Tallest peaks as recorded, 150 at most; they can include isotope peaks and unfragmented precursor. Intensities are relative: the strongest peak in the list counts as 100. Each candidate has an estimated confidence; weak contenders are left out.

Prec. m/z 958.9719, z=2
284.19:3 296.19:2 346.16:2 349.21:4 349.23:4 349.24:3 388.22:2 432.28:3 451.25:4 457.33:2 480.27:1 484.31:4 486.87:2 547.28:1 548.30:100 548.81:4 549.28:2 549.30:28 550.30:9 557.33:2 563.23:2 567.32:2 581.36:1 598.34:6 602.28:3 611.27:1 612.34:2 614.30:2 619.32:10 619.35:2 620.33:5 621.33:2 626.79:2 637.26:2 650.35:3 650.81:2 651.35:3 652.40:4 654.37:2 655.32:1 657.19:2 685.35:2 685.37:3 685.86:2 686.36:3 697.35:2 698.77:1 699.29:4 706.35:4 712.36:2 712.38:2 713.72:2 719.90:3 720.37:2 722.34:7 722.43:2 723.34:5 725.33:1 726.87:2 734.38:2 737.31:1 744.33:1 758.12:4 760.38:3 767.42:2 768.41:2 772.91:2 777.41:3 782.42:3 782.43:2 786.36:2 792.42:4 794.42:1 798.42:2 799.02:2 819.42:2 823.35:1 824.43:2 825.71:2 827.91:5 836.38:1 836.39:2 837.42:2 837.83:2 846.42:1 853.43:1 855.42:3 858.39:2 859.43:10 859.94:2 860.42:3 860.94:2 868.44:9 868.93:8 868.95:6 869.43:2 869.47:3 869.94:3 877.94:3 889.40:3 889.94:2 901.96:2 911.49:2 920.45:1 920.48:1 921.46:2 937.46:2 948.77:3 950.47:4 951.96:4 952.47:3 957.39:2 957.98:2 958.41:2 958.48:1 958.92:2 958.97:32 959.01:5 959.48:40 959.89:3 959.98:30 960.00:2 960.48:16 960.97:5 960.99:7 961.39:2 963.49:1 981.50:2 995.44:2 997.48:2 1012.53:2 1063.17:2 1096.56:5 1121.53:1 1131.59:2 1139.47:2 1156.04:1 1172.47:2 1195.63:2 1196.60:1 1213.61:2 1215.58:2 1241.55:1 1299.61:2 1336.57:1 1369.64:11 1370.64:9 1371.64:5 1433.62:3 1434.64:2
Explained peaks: 548.30 = y(5)+, 1369.64 = b(14)+, 619.32 = y(6)+, 859.43 = b(18)-H2O++, 868.44 = b(9)+, 1370.64 = b(14)+ isotope, 722.34 = y(7)+, 1096.56 = b(11)+, 451.25 = y(4)+, 652.40 = b(7)+, 484.31 = b(5)+, 1433.62 = y(14)+, 901.96 = y(18)++, 1434.64 = y(14)+ isotope
Best match: NAAKVPADTEVVCAPPTAY
Reliability: confident, 99%
Could also be: none in contention
PTMs: none; Elemental formula: C84H133N21O28S; Calculated mass: 1915.9350 Da; Error: -3.0 ppm; Explained intensity: 28%; Backbone bonds with an ion: 9 of 18; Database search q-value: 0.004; Protein match: Triosephosphate isomerase (TPI1, P60174); Location: 30-48; Species: Homo sapiens

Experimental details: The sample material stems from Homo sapiens. Recorded for this sample: material: neural retina; clinical group: healthy (no visual impairment). Digestion: chymotrypsin. The data come from timsTOF Pro 2. Fragment tolerance: 0.5 m/z.